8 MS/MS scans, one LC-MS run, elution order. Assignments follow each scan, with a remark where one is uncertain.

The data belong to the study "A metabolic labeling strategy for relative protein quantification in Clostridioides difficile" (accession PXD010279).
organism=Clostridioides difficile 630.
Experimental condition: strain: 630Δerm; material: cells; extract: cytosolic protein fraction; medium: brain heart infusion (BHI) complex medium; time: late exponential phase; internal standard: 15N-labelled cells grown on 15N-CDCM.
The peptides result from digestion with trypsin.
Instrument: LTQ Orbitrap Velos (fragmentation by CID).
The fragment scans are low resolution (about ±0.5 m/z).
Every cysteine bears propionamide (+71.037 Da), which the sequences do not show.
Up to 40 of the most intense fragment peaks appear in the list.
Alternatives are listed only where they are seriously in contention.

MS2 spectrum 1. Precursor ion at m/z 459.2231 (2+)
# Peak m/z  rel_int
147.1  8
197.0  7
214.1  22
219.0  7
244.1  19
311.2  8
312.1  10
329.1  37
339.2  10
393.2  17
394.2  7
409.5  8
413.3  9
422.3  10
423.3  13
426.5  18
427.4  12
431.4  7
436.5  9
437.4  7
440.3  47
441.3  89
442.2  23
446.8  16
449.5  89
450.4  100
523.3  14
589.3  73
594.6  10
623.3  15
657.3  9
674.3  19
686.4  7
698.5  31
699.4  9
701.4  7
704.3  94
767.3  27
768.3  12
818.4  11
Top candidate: VNDPTM[Oxidation]PK
Certainty: 99%
Calculated monoisotopic mass: 916.4324 Da | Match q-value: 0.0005 | Taxon: Clostridioides difficile | Observed mass: 916.432 Da
Ion assignments: precursor-18^2 = 450.4, y6 = 704.3, y5 = 589.3, b3 = 329.1, b2 = 214.1, b6 = 674.3, y2 = 244.1, y7 = 818.4, b3-17 = 312.1, b6-17 = 657.3, b3-18 = 311.2, y1 = 147.1, b2-17 = 197.0, y6-18 = 686.4

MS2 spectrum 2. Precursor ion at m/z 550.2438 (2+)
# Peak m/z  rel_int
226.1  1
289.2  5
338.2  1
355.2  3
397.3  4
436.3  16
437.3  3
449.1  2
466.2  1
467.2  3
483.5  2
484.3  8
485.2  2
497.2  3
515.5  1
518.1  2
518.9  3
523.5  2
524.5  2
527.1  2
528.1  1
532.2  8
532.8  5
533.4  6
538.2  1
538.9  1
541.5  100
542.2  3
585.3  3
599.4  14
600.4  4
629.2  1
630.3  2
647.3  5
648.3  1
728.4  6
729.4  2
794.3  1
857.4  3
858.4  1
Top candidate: QNEEYFNR
Certainty: 99%
Calculated monoisotopic mass: 1098.4730 Da | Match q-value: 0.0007 | Taxon: Clostridioides difficile | Observed mass: 1098.473 Da
Ion assignments: precursor-18^2 = 541.5, y3 = 436.3, y4 = 599.4, b4-17 = 484.3, y5 = 728.4, y2 = 289.2, b5-17 = 647.3, y4 M+1 = 600.4, y6 = 857.4, b3-17 = 355.2, y3 M+1 = 437.3, y5 M+1 = 729.4, b4-17 M+1 = 485.2, b5-17 M+1 = 648.3, y6 M+1 = 858.4

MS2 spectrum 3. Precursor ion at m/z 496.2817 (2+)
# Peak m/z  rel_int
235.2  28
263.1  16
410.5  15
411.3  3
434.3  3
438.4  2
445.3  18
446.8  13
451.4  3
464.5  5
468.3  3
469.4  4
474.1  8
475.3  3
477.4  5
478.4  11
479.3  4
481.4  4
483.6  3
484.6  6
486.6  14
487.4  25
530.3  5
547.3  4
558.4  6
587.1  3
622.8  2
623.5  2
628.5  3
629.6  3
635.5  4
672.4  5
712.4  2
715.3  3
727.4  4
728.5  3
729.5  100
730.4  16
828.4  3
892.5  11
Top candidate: VYGNLGQLK
Certainty: 99%
Calculated monoisotopic mass: 990.5498 Da | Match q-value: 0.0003 | Taxon: Clostridioides difficile | Observed mass: 990.549 Da
Ion assignments: y7 = 729.5, a2 = 235.2, precursor-18^2 = 487.4, y4 = 445.3, b2 = 263.1, y7 M+1 = 730.4, y8^2 = 446.8, y8 = 892.5, y5 = 558.4, b5-17 = 530.3, y6 = 672.4, b5 = 547.3, b8-17 = 828.4, b4 = 434.3, b7-17 = 715.3, y7-17 = 712.4

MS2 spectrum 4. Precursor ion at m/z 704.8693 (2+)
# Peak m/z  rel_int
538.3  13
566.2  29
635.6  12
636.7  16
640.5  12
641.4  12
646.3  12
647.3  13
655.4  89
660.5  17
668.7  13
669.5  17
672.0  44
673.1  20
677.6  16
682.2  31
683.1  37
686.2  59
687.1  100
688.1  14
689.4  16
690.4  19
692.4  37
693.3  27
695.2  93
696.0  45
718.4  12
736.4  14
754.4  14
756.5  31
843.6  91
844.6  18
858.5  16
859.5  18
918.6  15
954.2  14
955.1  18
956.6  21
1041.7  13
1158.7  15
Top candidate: YSSDISTPGLIQK
Certainty: 90%
Calculated monoisotopic mass: 1407.7246 Da | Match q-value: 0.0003 | Taxon: Clostridioides difficile | Observed mass: 1407.724 Da
Ion assignments: y8 = 843.6, y6 = 655.4, y7 = 756.5, b5 = 566.2, y9 = 956.6, y8 M+1 = 844.6, y11 = 1158.7, b7 = 754.4

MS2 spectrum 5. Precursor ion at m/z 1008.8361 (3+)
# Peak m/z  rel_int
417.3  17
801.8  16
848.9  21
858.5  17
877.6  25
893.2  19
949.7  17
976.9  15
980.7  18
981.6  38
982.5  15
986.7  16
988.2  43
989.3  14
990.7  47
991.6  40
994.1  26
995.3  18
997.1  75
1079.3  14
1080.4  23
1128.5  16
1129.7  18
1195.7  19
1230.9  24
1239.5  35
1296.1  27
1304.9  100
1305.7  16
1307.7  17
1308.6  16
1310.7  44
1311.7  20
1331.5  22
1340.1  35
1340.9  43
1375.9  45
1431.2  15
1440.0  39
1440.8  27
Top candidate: QIQQDISKDAPIYTIDYEQNLMAAQK
Certainty: 90%
Calculated monoisotopic mass: 3023.4910 Da | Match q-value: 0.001 | Taxon: Clostridioides difficile | Observed mass: 3023.486 Da
Ion assignments: b22^2 = 1304.9, b17^2 = 997.1, b24^2 = 1375.9, y11 = 1310.7, b17-18^2 = 988.2, b25^2 = 1440.0, b23^2 = 1340.1, b21^2 = 1239.5, b22-17^2 or b22-18^2 = 1296.1, b23-18^2 or b23-17^2 = 1331.5, b15-18^2 = 848.9, y11 M+1 = 1311.7, y10 = 1195.7, y4 = 417.3, y16^2 = 949.7, b14^2 = 801.8, b25-17^2 or b25-18^2 = 1431.2

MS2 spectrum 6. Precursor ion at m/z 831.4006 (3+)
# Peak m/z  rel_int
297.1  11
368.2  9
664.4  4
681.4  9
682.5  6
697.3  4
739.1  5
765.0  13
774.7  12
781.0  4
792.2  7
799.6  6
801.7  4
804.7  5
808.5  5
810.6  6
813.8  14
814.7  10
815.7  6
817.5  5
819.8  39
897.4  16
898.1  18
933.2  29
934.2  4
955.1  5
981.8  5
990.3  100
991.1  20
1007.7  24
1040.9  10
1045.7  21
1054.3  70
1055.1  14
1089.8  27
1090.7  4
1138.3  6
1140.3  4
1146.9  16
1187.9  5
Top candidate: EANAQNAFVAIVGENLDGHTFM[Oxidation]K
Certainty: 90%
Calculated monoisotopic mass: 2491.1802 Da | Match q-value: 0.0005 | Taxon: Clostridioides difficile | Observed mass: 2491.180 Da
Ion assignments: y18^2 = 990.3, y19^2 = 1054.3, y17^2 = 933.2, y20^2 = 1089.8, y16^2 = 897.4, y21^2 = 1146.9, b15^2 or y21^3 = 765.0, y14^2 = 774.7, b3-18 = 297.1, b4-18 = 368.2, b7-18 = 681.4, y13^2 = 739.1

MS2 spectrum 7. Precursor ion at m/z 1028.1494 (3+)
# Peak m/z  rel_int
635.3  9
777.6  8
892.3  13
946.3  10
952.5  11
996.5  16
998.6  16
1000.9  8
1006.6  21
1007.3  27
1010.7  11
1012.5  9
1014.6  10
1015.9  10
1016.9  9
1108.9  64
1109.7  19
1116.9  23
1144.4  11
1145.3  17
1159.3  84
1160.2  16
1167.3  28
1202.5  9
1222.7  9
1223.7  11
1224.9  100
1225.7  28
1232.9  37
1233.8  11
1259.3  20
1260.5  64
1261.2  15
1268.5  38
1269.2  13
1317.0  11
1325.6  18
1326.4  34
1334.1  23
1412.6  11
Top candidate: DLGM[Oxidation]MAMTYGNVYVAQVAMGADKNQFIK
Certainty: 65%
Alternative assignments: DLGMM[Oxidation]AMTYGNVYVAQVAMGADKNQFIK, probability 20%
Positional isomers that this scan does not fully resolve.
Observed mass: 3081.426 Da
Ion assignments for the leading candidate: y22^2 = 1224.9, y21^2 = 1159.3, y23^2 = 1260.5, y20^2 = 1108.9, y24^2 = 1325.6, y18^2 = 998.6, y16^2 or y7 = 892.3, y26^3 = 952.5, b26^2 = 1412.6, b6 = 635.3, y11 = 1222.7, y6 = 777.6

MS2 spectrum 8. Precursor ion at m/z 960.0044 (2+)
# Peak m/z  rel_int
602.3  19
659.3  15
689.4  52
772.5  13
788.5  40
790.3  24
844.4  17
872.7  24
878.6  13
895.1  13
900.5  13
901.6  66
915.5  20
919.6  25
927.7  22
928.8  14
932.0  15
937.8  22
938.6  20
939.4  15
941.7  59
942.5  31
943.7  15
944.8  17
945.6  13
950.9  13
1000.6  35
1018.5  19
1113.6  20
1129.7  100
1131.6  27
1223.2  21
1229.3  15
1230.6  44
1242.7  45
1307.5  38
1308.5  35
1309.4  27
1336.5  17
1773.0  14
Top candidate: EDGFDLIEVLVSNEIVK
Certainty: 99%
Calculated monoisotopic mass: 1917.9935 Da | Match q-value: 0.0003 | Taxon: Clostridioides difficile | Observed mass: 1917.994 Da
Ion assignments: y10 = 1129.7, y8 = 901.6, y6 = 689.4, y11 = 1242.7, b11 = 1230.6, y7 = 788.5, y9 = 1000.6, b10 = 1131.6, b7 = 790.3, b10-18 = 1113.6, b9 = 1018.5, y5 = 602.3, b6-18 = 659.3, b16 or y16-17 = 1773.0, precursor-18^2 = 950.9, b7-18 = 772.5